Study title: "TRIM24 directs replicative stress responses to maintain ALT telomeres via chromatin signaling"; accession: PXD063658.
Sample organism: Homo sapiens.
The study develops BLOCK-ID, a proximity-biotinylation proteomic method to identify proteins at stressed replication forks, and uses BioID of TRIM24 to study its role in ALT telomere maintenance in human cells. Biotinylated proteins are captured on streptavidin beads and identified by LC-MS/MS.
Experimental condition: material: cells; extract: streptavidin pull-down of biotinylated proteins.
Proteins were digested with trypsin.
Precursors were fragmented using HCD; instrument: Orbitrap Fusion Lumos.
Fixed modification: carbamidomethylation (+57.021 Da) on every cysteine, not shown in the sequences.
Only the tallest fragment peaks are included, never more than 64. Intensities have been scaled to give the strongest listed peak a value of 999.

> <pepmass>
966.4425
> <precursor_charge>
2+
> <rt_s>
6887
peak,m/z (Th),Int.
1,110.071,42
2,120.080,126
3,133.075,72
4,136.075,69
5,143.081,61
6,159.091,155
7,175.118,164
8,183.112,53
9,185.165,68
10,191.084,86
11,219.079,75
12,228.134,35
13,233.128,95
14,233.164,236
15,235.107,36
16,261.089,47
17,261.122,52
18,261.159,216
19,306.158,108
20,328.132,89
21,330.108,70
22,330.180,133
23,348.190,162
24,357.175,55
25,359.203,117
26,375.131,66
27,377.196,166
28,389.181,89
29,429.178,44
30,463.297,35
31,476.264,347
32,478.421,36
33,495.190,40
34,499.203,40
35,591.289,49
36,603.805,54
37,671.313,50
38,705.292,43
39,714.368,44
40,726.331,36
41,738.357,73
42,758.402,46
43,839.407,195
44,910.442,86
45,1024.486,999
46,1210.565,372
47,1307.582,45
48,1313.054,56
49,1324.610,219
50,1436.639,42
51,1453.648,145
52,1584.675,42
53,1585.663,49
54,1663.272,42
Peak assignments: 175.118 is y1+ +R; 306.158 is y2+ +M; 377.196 is y3+ +A; 476.264 is y4+ +V; 591.289 is y5+ +D; 738.357 is y6+ +F; 839.407 is y7+ +T; 910.442 is y8+ +A; 1024.486 is y10+ +GG; 1210.565 is y11+ +W; 1324.610 is y12+ +N; 1453.648 is y13+ +E; 1584.675 is y14+ +M; 261.159 is b2+ +LF; 348.190 is b3+ +S; 1307.582 is y12-NH3+; 330.180 is b3-H2O+; 705.292 is b6-NH3+; 233.164 is a2+; 191.084 is internal SM-CO; 219.079 is internal SM; 235.107 is internal FS; 261.089 is internal ME; 375.131 is internal MEN; 495.190 is internal FSME; 120.080 is F immonium; 159.091 is W immonium
What it could be: {"LFSMENWGGATFDVAMR": "near certain, 99%"}
PTMs: none | Calculated mass: 1930.8706 Da | Error: -0.1 ppm | Cleavages seen: 14 of 16 | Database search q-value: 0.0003 | Protein match: Pyruvate carboxylase, mitochondrial (PC, P11498) | Organism: Homo sapiens | Order not fixed by the main ion series: L1-F2